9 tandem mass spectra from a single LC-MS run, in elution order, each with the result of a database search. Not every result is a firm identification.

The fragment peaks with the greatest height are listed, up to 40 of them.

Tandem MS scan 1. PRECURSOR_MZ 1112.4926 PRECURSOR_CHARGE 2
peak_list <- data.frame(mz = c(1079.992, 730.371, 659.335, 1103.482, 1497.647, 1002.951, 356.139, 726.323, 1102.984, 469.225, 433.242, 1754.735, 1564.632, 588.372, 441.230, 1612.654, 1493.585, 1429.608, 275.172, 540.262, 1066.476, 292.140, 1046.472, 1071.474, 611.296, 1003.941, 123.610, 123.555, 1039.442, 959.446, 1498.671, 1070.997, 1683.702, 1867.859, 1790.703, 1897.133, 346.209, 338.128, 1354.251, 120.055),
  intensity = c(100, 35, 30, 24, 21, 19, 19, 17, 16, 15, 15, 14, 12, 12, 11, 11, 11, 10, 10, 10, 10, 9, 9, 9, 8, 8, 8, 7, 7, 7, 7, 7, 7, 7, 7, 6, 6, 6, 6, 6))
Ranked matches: {"M(+15.99)AHIAAN(+0.98)GEHQSNDAPESAGAK with an M+1 precursor": "probable, 90%"}
Peak annotations: 275.172 y3; 292.140 b3-CH4SO; 338.128 b3-H2O; 346.209 y4; 356.139 b3; 433.242 y5; 441.230 a4; 469.225 b4; 540.262 b5; 611.296 b6; 659.335 y7; 726.323 b7; 730.371 y8; 959.446 y10; 1002.951 y20²⁺; 1046.472 y11; 1079.992 prec-CH4SO²⁺; 1102.984 prec-H2O²⁺; 1103.482 prec-NH3²⁺; 1429.608 b14-CH4SO; 1493.585 b14; 1497.647 y15; 1564.632 b15; 1612.654 y16; 1683.702 y17; 1754.735 y18; 1867.859 y19

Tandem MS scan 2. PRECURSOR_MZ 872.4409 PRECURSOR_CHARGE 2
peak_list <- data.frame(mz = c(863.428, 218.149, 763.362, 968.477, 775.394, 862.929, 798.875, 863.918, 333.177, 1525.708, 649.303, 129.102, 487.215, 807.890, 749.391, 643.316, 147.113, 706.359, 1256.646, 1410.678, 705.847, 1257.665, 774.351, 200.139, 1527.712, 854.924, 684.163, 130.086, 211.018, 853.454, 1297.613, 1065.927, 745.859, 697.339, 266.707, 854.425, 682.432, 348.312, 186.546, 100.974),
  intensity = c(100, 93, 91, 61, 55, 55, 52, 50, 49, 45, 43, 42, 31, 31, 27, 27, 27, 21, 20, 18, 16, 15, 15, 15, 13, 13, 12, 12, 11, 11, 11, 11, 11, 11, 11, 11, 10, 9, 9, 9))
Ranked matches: {"KNEDRPIDSGANIDAK with an M+1 precursor": "secure, 99%"}
Peak annotations: 129.102 y1-H2O; 130.086 y1-NH3; 147.113 y1; 200.139 y2-H2O; 218.149 y2; 333.177 y3; 487.215 b4; 643.316 b5; 649.303 b12²⁺; 697.339 b13-NH3²⁺; 705.847 b13²⁺; 763.362 b14²⁺; 775.394 y8; 798.875 b15²⁺; 807.890 y15²⁺; 853.454 b7; 862.929 prec-H2O²⁺; 863.428 prec-NH3²⁺; 968.477 b8; 1256.646 y12; 1297.613 b12; 1410.678 b13; 1525.708 b14

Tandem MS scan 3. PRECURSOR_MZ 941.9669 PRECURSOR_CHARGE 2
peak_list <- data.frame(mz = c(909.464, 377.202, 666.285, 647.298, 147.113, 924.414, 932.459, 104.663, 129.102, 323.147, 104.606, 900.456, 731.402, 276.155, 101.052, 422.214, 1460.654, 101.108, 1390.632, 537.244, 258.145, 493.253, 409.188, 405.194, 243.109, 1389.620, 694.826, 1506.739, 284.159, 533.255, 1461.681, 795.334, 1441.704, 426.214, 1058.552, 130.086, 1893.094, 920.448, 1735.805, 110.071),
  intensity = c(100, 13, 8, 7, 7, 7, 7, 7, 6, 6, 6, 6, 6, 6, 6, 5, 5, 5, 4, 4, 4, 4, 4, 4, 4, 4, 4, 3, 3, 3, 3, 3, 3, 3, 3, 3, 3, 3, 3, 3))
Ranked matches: {"LSTATTRPTEGGSM(+15.99)VTEK with an M+1 precursor": "probable, 90%"}
Peak annotations: 101.108 immonium K; 129.102 y1-H2O; 130.086 y1-NH3; 147.113 y1; 258.145 y2-H2O; 276.155 y2; 284.159 b3-H2O; 377.202 y3; 694.826 b14-H2O²⁺; 731.402 b7; 909.464 prec-CH4SO²⁺; 932.459 prec-H2O²⁺; 1058.552 b10; 1389.620 b14-NH3; 1390.632 b14-NH3 iso1; 1735.805 b17

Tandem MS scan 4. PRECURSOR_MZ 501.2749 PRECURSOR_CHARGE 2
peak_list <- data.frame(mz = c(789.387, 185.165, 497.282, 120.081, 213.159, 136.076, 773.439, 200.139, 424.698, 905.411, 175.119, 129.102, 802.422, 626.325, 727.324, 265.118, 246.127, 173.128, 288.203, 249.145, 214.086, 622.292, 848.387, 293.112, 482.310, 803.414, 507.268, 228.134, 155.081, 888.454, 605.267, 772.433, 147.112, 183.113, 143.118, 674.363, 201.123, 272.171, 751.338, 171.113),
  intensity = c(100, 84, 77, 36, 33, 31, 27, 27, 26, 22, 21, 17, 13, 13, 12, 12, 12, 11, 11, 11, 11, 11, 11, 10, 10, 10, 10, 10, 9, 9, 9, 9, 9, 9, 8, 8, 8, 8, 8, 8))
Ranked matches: {"LVYEPQPR": "probable, 90%"}
Peak annotations: 136.076 immonium Y; 175.119 y1; 185.165 a2; 213.159 b2; 249.145 y4²⁺; 265.118 internal YE-CO; 272.171 y2; 293.112 internal YE; 497.282 y4; 626.325 y5; 789.387 y6; 888.454 y7

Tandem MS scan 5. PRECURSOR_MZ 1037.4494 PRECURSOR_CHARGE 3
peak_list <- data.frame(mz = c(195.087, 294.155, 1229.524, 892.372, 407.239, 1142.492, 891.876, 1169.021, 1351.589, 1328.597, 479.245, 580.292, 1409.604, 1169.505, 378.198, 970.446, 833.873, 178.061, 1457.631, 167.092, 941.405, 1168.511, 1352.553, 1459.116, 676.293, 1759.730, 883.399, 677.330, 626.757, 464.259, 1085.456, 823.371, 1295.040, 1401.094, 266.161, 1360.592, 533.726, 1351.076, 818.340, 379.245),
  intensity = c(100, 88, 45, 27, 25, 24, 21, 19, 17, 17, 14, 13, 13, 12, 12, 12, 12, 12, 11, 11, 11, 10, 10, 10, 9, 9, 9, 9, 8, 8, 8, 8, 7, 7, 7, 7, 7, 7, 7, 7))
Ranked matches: {"GHVLGGSS(+79.97)PGHADVGSSAEVSGDFNETTSSGK": "favoured, 80%", "GHVLGGS(+79.97)SPGHADVGSSAEVSGDFNETTSSGK": "outside chance, 15%"}
Peak annotations for the first candidate: 167.092 a2; 195.087 b2; 266.161 a3; 294.155 b3; 378.198 y4; 379.245 a4; 407.239 b4; 464.259 b5; 479.245 y5; 533.726 b11²⁺; 580.292 y6; 626.757 b13²⁺; 676.293 b14²⁺; 677.330 b8-H3PO4; 818.340 b18-H2O²⁺; 823.371 y8; 891.876 b19²⁺; 892.372 b19²⁺ iso1; 941.405 b20²⁺; 970.446 y9; 1142.492 y11; 1168.511 y24²⁺; 1169.021 y24²⁺ iso1; 1229.524 y12; 1328.597 y13; 1351.589 b14; 1352.553 y28²⁺; 1457.631 y14

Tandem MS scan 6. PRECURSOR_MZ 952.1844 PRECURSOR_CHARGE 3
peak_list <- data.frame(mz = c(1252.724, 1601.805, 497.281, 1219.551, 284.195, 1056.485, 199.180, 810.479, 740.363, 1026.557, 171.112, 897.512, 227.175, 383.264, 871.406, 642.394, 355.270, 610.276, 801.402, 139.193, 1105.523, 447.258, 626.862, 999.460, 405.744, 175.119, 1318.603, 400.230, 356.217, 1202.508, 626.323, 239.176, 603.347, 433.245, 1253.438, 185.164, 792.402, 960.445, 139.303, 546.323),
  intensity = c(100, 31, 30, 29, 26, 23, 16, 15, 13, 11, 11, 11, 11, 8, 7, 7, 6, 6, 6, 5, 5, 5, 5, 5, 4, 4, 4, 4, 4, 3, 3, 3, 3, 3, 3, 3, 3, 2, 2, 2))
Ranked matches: {"KGIEITAPTPTAVPTTTGVGGFERPLSR with an M+1 precursor": "outside chance, 25%", "another sequence or form": "favoured, 75%"}
Peak annotations: 175.119 y1; 405.744 b8²⁺; 447.258 b9-H2O²⁺; 642.394 b6; 810.479 b8

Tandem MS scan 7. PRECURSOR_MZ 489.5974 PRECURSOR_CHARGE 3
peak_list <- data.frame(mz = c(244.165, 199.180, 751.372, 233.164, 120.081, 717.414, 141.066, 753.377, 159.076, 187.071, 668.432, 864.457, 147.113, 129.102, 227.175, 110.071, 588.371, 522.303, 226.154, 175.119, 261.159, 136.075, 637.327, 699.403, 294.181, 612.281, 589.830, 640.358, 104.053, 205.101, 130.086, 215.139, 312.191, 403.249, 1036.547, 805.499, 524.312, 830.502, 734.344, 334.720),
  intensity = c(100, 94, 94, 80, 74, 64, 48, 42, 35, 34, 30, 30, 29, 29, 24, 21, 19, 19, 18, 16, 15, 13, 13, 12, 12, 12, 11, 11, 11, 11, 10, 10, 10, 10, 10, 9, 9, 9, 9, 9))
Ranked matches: {"ADTMELHPTLIPK with an M+1 precursor": "secure, 99%"}
Peak annotations: 104.053 immonium M; 110.071 immonium H; 129.102 y1-H2O; 130.086 y1-NH3; 147.113 y1; 159.076 a2; 187.071 b2; 226.154 y2-H2O; 244.165 y2; 294.181 internal PTL-H2O; 312.191 internal PTL; 334.720 y6²⁺; 403.249 y7²⁺; 524.312 y9²⁺; 589.830 y10²⁺; 640.358 y11²⁺; 668.432 y6; 805.499 y7

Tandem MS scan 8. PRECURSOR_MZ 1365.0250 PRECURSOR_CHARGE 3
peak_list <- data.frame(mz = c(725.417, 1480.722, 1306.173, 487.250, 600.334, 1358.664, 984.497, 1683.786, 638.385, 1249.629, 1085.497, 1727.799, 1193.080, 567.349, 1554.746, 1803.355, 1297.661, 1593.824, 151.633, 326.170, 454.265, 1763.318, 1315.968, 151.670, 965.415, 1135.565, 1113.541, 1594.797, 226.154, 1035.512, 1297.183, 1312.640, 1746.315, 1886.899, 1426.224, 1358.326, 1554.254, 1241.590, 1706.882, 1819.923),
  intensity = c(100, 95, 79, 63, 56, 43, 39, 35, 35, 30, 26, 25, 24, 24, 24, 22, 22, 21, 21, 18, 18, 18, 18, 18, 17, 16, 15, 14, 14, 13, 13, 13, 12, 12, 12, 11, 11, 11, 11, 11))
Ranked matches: {"KPEVIASPPTPAEQHDEKDTVDILPAAQEPTADLPQDK with an M+2 precursor": "probable, 90%"}
Peak annotations: 226.154 b2; 326.170 internal PEV; 454.265 b4; 487.250 y4; 567.349 b5; 600.334 y5; 638.385 b6; 725.417 b7; 984.497 y9; 1035.512 b19²⁺; 1113.541 y10; 1135.565 b21²⁺; 1193.080 b22²⁺; 1241.590 y11; 1249.629 b23²⁺; 1297.661 b24-NH3²⁺; 1306.173 b24²⁺; 1312.640 y12; 1358.664 prec-NH3³⁺; 1480.722 y14; 1706.882 y16

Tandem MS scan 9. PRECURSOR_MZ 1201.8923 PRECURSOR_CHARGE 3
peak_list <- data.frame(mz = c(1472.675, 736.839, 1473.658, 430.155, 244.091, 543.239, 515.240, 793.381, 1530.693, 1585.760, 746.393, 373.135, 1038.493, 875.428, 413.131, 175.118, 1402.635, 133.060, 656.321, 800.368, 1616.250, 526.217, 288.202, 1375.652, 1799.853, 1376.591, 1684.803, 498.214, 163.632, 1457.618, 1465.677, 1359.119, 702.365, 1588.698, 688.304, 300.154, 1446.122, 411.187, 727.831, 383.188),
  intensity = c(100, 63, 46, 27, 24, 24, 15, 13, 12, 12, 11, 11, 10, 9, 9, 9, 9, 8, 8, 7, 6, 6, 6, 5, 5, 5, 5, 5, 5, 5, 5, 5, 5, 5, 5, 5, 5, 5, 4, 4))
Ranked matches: {"DQEGILGSSGIDSAGTEWDVIPSSYYEGTYHIR with an M+1 precursor": "secure, 99%"}
Peak annotations: 175.118 y1; 244.091 b2; 288.202 y2; 300.154 internal EGI; 373.135 b3; 413.131 b4-NH3; 430.155 b4; 515.240 a5; 526.217 b5-NH3; 543.239 b5; 656.321 b6; 688.304 y11²⁺; 727.831 y12-H2O²⁺; 736.839 y12²⁺; 746.393 y6; 793.381 y13²⁺; 800.368 b8; 875.428 y7; 1038.493 y8; 1472.675 y12; 1530.693 y28²⁺; 1585.760 y13; 1684.803 y14; 1799.853 y15

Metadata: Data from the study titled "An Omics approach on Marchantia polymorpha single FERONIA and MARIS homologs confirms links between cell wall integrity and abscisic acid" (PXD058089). Sample source (organism): Marchantia polymorpha. Protease for the digest: trypsin. Acquisition: HCD on Q Exactive Plus.